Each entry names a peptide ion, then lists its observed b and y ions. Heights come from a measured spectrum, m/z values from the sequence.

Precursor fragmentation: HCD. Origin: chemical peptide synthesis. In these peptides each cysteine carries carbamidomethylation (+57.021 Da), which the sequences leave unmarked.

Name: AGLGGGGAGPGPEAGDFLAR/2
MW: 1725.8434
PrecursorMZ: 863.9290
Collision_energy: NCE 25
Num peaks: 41
175.119 135 y1
242.150 25 b3
246.156 138 y2
299.171 53 b4
356.193 47 b5
359.240 79 y3
413.214 85 b6
470.236 106 b7
506.309 182 y4
541.273 368 b8
565.285 212 y11^2
593.796 244 y12^2
598.294 298 b9
621.336 59 y5
629.315 30 y13^2
657.826 80 y14^2
678.357 287 y6
686.336 139 y15^2
695.347 30 b10
714.847 205 y16^2
743.358 469 y17^2
749.394 220 y7
752.369 108 b11
799.900 236 y18^2
828.410 83 y19^2
849.421 22 b12
878.437 21 y8
975.489 307 y9
978.464 75 b13
1032.511 149 y10
1049.501 77 b14
1129.564 983 y11
1186.585 999 y12
1257.622 183 y13
1314.644 148 y14
1368.618 18 b17
1371.665 86 y15
1428.687 67 y16
1481.702 36 b18
1485.708 57 y17
1552.739 33 b19

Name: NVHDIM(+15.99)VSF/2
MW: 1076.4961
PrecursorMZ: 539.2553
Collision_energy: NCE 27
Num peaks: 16
166.086 719 y1
214.119 31 b2
253.118 843 y2
290.148 9 b5^2
351.178 68 b3
352.187 61 y3
363.666 500 b6^2
413.200 157 b7^2
456.716 458 b8^2
466.204 119 b4
579.289 297 b5
726.324 999 b6
727.333 277 y6
825.392 758 b7
864.392 27 y7
912.424 281 b8

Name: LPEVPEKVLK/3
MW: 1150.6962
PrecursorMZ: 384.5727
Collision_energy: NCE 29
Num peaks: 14
147.113 301 y1
211.144 98 b2
260.197 179 y2
340.187 44 b3
357.231 278 y6^2
359.265 74 y3
406.766 68 y7^2
446.761 50 b8^2
487.360 101 y4
519.813 999 y9^2
713.456 921 y6
812.524 283 y7
892.514 72 b8
941.567 129 y8

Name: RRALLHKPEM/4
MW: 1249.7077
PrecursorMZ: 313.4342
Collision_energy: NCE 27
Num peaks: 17
150.058 410 y1
157.108 75 b2^2
192.627 58 b3^2
249.169 242 b4^2
249.829 156 b6^3
292.528 379 b7^3
305.711 503 b5^2
313.210 239 b2
324.879 154 b8^3
367.893 134 b9^3
374.240 999 b6^2
376.154 94 y3
438.288 655 b7^2
497.331 89 b4
504.249 139 y4
610.415 149 b5
747.474 69 b6

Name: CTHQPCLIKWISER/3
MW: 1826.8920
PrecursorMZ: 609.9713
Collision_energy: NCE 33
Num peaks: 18
175.119 374 y1
391.194 167 y3
392.647 75 b6^2
399.145 116 b3
409.730 148 y6^2
449.189 63 b7^2
504.278 344 y4
527.203 308 b4
651.355 350 y10^2
690.357 999 y5
783.914 99 y12^2
784.286 119 b6
818.452 635 y6
897.371 178 b7
931.536 165 y7
1010.455 116 b8
1044.620 51 y8
1301.703 101 y10

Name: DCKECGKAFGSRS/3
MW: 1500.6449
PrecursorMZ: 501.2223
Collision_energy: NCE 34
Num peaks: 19
106.050 122 y1
276.065 214 b2
277.140 91 y5^2
349.183 36 y3
376.706 73 y7^2
405.217 59 y8^2
406.204 568 y4
439.678 107 b7^2
475.197 221 b8^2
485.232 260 y9^2
533.202 54 b4
549.753 458 y10^2
553.273 928 y5
613.801 999 y11^2
624.310 903 y6
693.816 93 y12^2
750.255 91 b6
809.426 54 y8
969.457 42 y9

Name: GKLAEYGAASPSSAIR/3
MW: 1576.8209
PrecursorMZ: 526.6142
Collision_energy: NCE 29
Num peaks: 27
175.119 41 y1
186.124 78 b2
267.156 4 y5^2
288.203 17 y2
299.208 23 b3
315.682 676 y6^2
359.198 123 y7^2
359.240 30 y3
360.190 25 b7^2
370.245 29 b4
394.717 5 y8^2
395.708 33 b8^2
431.227 24 b9^2
446.272 144 y4
474.743 35 b10^2
499.287 47 b5
533.304 309 y5
630.357 999 y6
662.351 39 b6
702.362 8 b15^2
717.389 253 y7
719.372 102 b7
788.426 98 y8
790.409 222 b8
861.446 224 b9
916.485 13 y10
948.479 112 b10

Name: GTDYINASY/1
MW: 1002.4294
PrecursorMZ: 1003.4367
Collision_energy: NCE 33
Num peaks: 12
159.076 111 b2
182.081 122 y1
269.113 349 y2
274.103 999 b3
340.150 48 y3
437.167 732 b4
454.193 70 y4
550.251 224 b5
567.277 27 y5
664.294 52 b6
735.331 186 b7
822.363 43 b8

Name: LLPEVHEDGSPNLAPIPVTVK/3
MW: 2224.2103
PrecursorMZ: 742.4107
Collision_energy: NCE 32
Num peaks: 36
147.113 52 y1
227.175 158 b2
246.181 25 y2
272.179 10 y5^2
347.229 129 y3
377.247 94 y7^2
412.766 10 y8^2
446.297 10 y4
453.271 5 b4
539.264 6 b10^2
543.350 935 y5
552.339 8 b5
574.856 18 y11^2
587.791 11 b11^2
644.812 57 b12^2
656.434 41 y6
689.398 22 b6
701.354 12 b13^2
753.487 999 y7
818.441 24 b7
824.524 220 y8
837.446 21 y16^2
886.981 11 y17^2
933.468 16 b8
937.608 51 y9
990.489 16 b9
1000.028 60 y19^2
1051.651 21 y10
1077.521 109 b10
1174.574 5 b11
1288.617 114 b12
1292.757 9 y13
1401.701 15 b13
1407.784 9 y14
1472.738 18 b14
1536.827 5 y15

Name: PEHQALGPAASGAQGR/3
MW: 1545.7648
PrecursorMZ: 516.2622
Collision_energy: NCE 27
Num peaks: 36
175.119 23 y1
216.122 14 y4^2
227.103 16 b2
232.140 53 y2
244.632 14 y5^2
246.614 27 b4^2
282.132 63 b5^2
288.148 136 y6^2
323.667 38 y7^2
338.674 42 b6^2
360.199 118 y3
364.162 46 b3
367.185 119 b7^2
407.712 471 y9^2
415.711 379 b8^2
431.236 161 y4
436.223 182 y10^2
451.230 619 b9^2
486.749 209 b10^2
488.258 654 y5
492.220 81 b4
492.765 20 y11^2
530.265 93 b11^2
558.775 21 b12^2
563.257 195 b5
575.290 999 y6
646.327 612 y7
658.323 22 b14^2
676.341 262 b6
686.834 18 b15^2
717.364 305 y8
733.363 556 b7
814.417 97 y9
871.438 111 y10
901.453 140 b9
972.490 73 b10

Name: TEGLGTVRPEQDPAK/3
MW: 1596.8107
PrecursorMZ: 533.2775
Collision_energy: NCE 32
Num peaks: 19
147.113 161 y1
218.150 43 y2
231.098 324 b2
288.119 175 b3
315.203 492 y3
401.203 10 b4
470.746 16 y8^2
520.280 38 y9^2
520.772 18 b10^2
558.288 15 y5
559.272 14 b6
570.804 49 y10^2
599.315 363 y11^2
642.315 24 b12^2
655.857 91 y12^2
684.367 999 y13^2
748.889 116 y14^2
784.384 33 y7
911.495 14 b9

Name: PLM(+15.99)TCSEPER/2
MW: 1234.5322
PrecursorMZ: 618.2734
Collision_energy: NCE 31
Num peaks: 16
175.119 190 y1
211.144 635 b2
304.162 25 y2
358.180 547 b3
401.214 509 y3
459.227 92 b4
513.205 237 y8^2
530.257 125 y4
569.747 236 y9^2
617.289 310 y5
619.258 92 b5
777.320 347 y6
835.332 87 b7
878.367 999 y7
1025.403 820 y8
1138.487 210 y9

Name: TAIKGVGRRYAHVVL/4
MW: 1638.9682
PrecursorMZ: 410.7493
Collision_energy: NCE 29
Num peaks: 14
132.102 198 y1
173.092 92 b2
231.170 59 y2
286.176 5 b3
437.586 667 b12^3
452.274 6 y12^3
470.609 260 b13^3
489.968 9 y13^3
503.632 46 b14^3
587.346 19 b11^2
613.859 18 y11^2
655.876 999 b12^2
677.907 31 y12^2
705.410 157 b13^2